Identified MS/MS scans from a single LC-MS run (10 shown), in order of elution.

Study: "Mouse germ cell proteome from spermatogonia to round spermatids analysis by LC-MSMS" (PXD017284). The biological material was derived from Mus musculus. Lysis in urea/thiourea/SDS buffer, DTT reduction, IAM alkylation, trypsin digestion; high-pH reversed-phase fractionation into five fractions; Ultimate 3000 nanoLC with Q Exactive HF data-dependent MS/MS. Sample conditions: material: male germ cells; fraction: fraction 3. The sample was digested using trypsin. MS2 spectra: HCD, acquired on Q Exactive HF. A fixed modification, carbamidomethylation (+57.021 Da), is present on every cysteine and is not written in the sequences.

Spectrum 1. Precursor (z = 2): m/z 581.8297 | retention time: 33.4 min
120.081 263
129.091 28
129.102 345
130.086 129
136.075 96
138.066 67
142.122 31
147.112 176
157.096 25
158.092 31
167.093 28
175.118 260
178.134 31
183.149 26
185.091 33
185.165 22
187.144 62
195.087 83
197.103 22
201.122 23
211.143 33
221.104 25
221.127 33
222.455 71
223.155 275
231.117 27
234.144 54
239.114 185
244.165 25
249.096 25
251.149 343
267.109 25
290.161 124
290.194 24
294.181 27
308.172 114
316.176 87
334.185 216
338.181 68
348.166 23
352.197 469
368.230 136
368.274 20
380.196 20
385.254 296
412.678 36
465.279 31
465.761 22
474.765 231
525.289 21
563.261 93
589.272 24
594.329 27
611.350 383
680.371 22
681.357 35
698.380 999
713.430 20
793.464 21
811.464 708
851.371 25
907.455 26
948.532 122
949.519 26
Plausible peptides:
1. LTHLSPEPLR (99%)
Precursor error: -4.9 ppm
Labelled peaks:
- 157.10: SP-CO internal
- 158.09: y1-NH3
- 175.12: y1
- 183.15: PL-CO internal
- 185.09: SP internal
- 187.14: a2
- 201.12: LS internal
- 211.14: PL internal
- 221.10: TH-H2O internal
- 223.16: HL-CO internal
- 239.11: TH internal
- 251.15: HL internal
- 334.19: b3-H2O
- 338.18: HLS internal
- 352.20: b3
- 368.23: y3-NH3
- 385.25: y3
- 465.28: b4
- 465.76: y8-H2O 2+
- 474.77: y8 2+
- 525.29: y9 2+
- 611.35: y5
- 680.37: y6-H2O
- 681.36: y6-NH3
- 698.38: y6
- 811.46: y7
- 948.53: y8

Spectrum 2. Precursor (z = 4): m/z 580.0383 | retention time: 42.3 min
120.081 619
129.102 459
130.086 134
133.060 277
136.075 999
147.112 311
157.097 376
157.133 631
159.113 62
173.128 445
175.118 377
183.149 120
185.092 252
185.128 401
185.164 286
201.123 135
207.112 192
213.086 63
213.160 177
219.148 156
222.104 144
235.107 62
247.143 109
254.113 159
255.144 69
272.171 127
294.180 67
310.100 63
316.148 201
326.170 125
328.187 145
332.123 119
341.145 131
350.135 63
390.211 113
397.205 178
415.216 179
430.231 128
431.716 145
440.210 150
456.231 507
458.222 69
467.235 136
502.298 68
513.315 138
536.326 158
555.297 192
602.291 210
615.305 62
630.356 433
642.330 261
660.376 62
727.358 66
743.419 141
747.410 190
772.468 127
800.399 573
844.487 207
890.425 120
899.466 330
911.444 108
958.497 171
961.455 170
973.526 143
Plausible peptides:
1. SPLDKDAYAPSSSVVGTSVGSHR (90%)
Precursor error: -4.5 ppm
Labelled peaks:
- 136.08: imm. Y
- 157.10: a2
- 175.12: y1
- 185.09: b2
- 326.17: PLD internal
- 350.14: DAY internal
- 456.23: y4
- 458.22: PSSSV internal
- 555.30: y5
- 642.33: y6
- 727.36: b7
- 800.40: y8
- 890.43: b8
- 899.47: y9
- 961.46: b9
Apparently also in the isolation window: ALETIGANLQK (2+), giving y1 147.11, b2 185.13, b4 415.22, y4 502.30, y6 630.36, y8 844.49, y9 973.53

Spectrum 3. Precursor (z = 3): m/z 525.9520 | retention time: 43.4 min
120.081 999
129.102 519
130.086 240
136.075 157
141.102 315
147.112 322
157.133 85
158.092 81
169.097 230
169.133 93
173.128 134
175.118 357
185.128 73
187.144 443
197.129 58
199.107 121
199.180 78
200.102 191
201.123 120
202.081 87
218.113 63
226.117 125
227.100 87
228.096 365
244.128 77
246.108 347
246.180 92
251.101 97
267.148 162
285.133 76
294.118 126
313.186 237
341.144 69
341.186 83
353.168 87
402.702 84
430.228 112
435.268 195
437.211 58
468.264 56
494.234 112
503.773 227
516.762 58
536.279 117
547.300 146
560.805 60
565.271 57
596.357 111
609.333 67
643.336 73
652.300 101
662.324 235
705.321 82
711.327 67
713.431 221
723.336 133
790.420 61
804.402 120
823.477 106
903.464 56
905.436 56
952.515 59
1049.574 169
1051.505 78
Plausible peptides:
1. SGTLPAPENIHNVVK (99%)
Precursor error: -4.7 ppm
Labelled peaks:
- 129.10: y1-H2O
- 130.09: y1-NH3
- 147.11: y1
- 173.13: y3 2+
- 218.11: a3
- 228.10: b3-H2O
- 246.11: b3
- 246.18: y2
- 313.19: NVV internal
- 341.14: PEN internal
- 494.23: ENIH internal
- 560.81: y10 2+
- 596.36: y5
- 609.33: y11 2+
- 823.48: y7
- 952.52: y8
- 1049.57: y9

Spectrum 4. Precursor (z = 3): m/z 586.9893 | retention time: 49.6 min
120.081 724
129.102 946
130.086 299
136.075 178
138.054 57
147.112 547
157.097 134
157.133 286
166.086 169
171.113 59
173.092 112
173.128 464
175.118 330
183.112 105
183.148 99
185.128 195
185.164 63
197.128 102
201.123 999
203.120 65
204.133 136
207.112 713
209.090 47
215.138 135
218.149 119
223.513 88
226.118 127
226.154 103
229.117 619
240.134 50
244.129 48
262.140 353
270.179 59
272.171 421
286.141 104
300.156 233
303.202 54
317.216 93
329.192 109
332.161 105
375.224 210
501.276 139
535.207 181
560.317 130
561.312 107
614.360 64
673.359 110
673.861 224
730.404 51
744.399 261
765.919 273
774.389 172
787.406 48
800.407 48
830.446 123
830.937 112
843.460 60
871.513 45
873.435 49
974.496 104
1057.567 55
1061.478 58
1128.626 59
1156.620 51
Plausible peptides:
1. VEAISLRPSSSASVLDK (90%)
Precursor error: -3.6 ppm
Labelled peaks:
- 129.10: y1-H2O
- 130.09: y1-NH3
- 147.11: y1
- 201.12: a2
- 229.12: b2
- 244.13: y2-H2O
- 262.14: y2
- 300.16: b3
- 375.22: y3
- 614.36: y6-H2O
- 673.86: y13 2+
- 730.40: y14 2+
- 765.92: y15 2+
- 830.45: y16 2+

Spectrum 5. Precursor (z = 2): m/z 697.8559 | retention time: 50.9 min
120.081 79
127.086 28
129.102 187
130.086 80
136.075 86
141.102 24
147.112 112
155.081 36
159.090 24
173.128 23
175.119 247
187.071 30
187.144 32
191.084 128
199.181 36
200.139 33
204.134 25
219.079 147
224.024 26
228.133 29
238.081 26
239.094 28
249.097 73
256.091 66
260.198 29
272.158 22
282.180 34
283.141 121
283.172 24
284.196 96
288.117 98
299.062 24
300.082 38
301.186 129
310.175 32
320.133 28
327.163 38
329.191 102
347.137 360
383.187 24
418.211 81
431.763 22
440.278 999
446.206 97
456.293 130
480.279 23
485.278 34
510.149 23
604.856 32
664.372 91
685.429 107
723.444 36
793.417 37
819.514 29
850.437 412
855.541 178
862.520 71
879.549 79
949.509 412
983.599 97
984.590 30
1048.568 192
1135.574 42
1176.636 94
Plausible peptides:
1. M(+15.99)AQVVGEASFIAR (99%)
Precursor error: -3.7 ppm
Labelled peaks:
- 120.08: imm. F
- 155.08: b2-CH4SO
- 175.12: y1
- 191.08: a2
- 219.08: b2
- 283.14: b3-CH4SO
- 288.12: EAS internal
- 347.14: b3
- 418.21: a4
- 446.21: b4
- 664.37: y6
- 793.42: y7
- 850.44: y8
- 949.51: y9
- 1048.57: y10
- 1176.64: y11

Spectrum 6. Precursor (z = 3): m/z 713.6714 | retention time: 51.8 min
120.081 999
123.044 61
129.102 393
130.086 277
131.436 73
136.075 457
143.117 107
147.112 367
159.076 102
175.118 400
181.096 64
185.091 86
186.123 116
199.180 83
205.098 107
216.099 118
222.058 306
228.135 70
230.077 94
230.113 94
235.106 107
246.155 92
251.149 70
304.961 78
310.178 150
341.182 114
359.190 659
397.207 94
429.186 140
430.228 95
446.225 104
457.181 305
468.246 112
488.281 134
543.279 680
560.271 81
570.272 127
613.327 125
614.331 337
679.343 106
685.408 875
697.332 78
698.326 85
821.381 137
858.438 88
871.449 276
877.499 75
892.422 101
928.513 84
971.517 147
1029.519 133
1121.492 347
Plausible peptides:
1. RQSSTFGGADGGFSAGIPSPDK (90%)
Precursor error: -4.9 ppm
Labelled peaks:
- 120.08: imm. F
- 129.10: y1-H2O
- 130.09: y1-NH3
- 147.11: y1
- 216.10: SAG internal
- 230.08: DGG internal
- 341.18: y3-H2O
- 359.19: y3
- 446.23: y4
- 543.28: y5
- 560.27: b5
- 821.38: b8
- 871.45: y9
- 892.42: b9
- 1121.49: b12
Apparently also in the isolation window: DFGHIQYVASYK (2+), giving y3 397.21, b4 457.18, y4 468.25, b6 698.33, y8 971.52

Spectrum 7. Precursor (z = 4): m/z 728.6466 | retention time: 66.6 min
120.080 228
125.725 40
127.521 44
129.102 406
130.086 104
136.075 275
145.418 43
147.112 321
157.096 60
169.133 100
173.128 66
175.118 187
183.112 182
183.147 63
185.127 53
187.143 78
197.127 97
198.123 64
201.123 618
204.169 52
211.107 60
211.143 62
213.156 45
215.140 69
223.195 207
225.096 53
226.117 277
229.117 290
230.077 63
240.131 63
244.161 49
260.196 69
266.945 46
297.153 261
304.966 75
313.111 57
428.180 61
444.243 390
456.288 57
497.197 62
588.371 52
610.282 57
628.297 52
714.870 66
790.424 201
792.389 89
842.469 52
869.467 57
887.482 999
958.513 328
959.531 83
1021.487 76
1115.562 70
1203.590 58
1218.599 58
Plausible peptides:
1. EVLPIHSEDISKPVPQALAPSDQSLLK (90%)
Precursor error: -4.4 ppm
Labelled peaks:
- 129.10: y1-H2O
- 130.09: y1-NH3
- 147.11: y1
- 169.13: PV-CO internal
- 183.15: LP-CO internal
- 185.13: AL internal
- 187.14: y3 2+
- 197.13: PV internal
- 198.12: PQ-CO internal
- 201.12: a2
- 211.11: b2-H2O
- 211.14: LP internal
- 225.10: HS internal
- 226.12: PQ internal
- 229.12: b2
- 260.20: y2
- 297.15: PQA internal
- 444.24: y8 2+
- 588.37: y5
- 714.87: b13-NH3 2+
- 790.42: y7
- 869.47: y8-H2O
- 887.48: y8
- 958.51: y9
- 1115.56: b10-H2O

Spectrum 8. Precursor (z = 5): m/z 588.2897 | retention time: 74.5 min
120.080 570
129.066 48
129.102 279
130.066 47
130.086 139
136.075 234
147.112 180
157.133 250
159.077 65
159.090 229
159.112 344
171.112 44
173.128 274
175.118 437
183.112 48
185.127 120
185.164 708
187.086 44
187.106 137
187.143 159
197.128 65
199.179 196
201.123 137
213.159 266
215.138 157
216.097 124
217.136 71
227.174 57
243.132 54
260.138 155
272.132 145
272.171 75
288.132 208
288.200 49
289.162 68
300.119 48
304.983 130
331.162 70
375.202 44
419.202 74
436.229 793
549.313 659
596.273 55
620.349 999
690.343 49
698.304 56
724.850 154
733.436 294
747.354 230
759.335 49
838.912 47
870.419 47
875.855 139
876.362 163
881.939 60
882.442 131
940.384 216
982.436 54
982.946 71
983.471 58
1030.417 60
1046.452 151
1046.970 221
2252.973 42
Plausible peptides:
1. VIAQYHAVMNDHHTSEEELLAIFNR (90%)
Precursor error: -4.0 ppm
Labelled peaks:
- 120.08: imm. F
- 136.08: imm. Y
- 157.13: IA-CO internal
- 171.11: AV internal
- 175.12: y1
- 185.13: IA internal
- 185.16: a2
- 199.18: LL-CO internal
- 213.16: b2
- 215.14: EL-CO internal
- 227.17: LL internal
- 243.13: EL internal
- 272.13: y2-NH3
- 289.16: y2
- 375.20: IFN internal
- 419.20: y3-NH3
- 436.23: y3
- 549.31: y4
- 620.35: y5
- 733.44: y6
- 1046.45: b18 2+

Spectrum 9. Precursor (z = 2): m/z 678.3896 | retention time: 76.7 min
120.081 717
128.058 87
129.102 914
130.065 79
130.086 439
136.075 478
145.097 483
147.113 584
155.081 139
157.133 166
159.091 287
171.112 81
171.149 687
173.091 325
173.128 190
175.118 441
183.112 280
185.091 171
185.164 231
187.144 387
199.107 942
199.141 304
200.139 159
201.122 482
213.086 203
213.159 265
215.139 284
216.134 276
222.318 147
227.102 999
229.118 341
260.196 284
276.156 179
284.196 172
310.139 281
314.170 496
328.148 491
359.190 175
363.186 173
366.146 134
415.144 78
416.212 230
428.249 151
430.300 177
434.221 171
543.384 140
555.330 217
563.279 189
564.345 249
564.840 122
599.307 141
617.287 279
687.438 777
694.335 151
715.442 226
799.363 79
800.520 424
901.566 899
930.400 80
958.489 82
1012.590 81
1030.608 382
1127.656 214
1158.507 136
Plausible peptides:
1. LDPETLGSLGLIK (99%)
Precursor error: -4.5 ppm
Labelled peaks:
- 129.10: y1-H2O
- 130.09: y1-NH3
- 147.11: y1
- 201.12: a2
- 229.12: b2
- 260.20: y2
- 284.20: LGL internal
- 310.14: PET-H2O internal
- 328.15: PET internal
- 359.19: TLGS internal
- 430.30: y4
- 543.38: y5
- 555.33: y11-H2O 2+
- 687.44: y7
- 800.52: y8
- 901.57: y9
- 1012.59: y10-H2O
- 1030.61: y10
- 1127.66: y11
Apparently also in the isolation window: VVDLMAYMASKE (2+), giving b2 199.14, y2 276.16, b3 314.17, y3 363.19, y4 434.22, y7 799.36, y8 930.40, y10 1158.51

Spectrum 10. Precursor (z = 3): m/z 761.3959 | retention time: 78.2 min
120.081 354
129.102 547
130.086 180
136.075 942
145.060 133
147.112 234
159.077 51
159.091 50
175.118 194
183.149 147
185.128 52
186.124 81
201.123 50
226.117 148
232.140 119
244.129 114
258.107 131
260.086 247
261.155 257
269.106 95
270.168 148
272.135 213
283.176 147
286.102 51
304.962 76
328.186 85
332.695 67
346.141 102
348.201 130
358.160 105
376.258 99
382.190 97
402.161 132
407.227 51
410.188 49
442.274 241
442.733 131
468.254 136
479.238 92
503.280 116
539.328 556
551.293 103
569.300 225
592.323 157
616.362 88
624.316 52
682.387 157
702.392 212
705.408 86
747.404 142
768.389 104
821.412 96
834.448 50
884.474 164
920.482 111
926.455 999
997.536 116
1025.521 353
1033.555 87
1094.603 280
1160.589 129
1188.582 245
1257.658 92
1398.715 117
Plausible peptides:
1. RDPVTLEDVYPIHMILENK (99%)
Precursor error: -5.2 ppm
Labelled peaks:
- 129.10: y1-H2O
- 130.09: y1-NH3
- 136.08: imm. Y
- 147.11: y1
- 201.12: VT internal
- 226.12: b4-NH3 2+
- 244.13: y2-NH3
- 261.16: y2
- 269.11: HM internal
- 272.14: b2
- 332.70: b6-H2O 2+
- 348.20: PIH internal
- 358.16: LED internal
- 382.19: IHM internal
- 442.73: y7 2+
- 468.25: b4
- 479.24: PIHM internal
- 503.28: y4
- 551.29: b5-H2O
- 569.30: b5
- 592.32: PIHMI internal
- 616.36: y5
- 682.39: b6
- 705.41: PIHMIL internal
- 747.40: y6
- 768.39: b13 2+
- 884.47: y7
- 926.46: b8
- 997.54: y8
- 1025.52: b9
- 1094.60: y9
- 1160.59: a10
- 1188.58: b10
- 1257.66: y10
- 1398.72: b12